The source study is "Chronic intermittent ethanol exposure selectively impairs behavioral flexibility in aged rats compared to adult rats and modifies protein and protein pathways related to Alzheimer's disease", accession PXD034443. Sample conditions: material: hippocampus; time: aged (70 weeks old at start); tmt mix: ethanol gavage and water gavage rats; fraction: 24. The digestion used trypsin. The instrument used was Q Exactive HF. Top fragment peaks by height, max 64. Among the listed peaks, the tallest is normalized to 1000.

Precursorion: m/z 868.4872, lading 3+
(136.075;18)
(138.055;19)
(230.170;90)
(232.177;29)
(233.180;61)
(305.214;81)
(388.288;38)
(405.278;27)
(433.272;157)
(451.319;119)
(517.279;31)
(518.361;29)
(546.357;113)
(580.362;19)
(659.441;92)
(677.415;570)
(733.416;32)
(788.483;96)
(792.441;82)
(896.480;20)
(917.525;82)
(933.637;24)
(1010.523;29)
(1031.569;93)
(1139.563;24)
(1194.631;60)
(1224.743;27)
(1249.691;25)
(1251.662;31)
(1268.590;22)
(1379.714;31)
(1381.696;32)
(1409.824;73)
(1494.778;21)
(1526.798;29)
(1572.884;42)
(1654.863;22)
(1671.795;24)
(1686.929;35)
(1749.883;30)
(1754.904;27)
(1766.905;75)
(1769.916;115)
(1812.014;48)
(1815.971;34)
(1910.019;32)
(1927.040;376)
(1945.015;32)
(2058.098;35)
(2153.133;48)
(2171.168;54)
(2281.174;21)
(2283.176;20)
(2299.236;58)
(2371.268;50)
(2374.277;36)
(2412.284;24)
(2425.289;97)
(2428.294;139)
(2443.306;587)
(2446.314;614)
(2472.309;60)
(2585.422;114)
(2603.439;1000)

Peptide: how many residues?
Number of residues: 14.

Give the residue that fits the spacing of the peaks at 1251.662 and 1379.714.
The residue mass of glutamine (Q) is 128.059, which matches the gap of 128.052.

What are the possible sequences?
* (+304.21)-QILEENYGQK(+304.21)DPEK(+304.21) [0.99]

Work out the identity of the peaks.
Imm-Y 136.075; whole tag 305.214; a1 405.278; b1 433.272; y1 451.319; a2 518.361; b2 546.357; y2 580.362; b3 659.441; y3 677.415; int(GQK(+304.21)D) 733.416; b4 788.483; y4 792.441; b5 917.525; b6 1031.569; b7 1194.631; y5 1224.743; b8 1251.662; b9 1379.714; y7 1409.824; y8 1572.884; y9 1686.929; b10 1812.014; y10 1815.971; b11-NH3 1910.019; b11 1927.040; y11 1945.015; y12 2058.098; b13 2153.133; y13 2171.168; precursor 2603.439

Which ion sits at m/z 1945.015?
At m/z 1945.015: y11, corresponding to the last 11 residues (EENYGQKDPEK), charge 1+.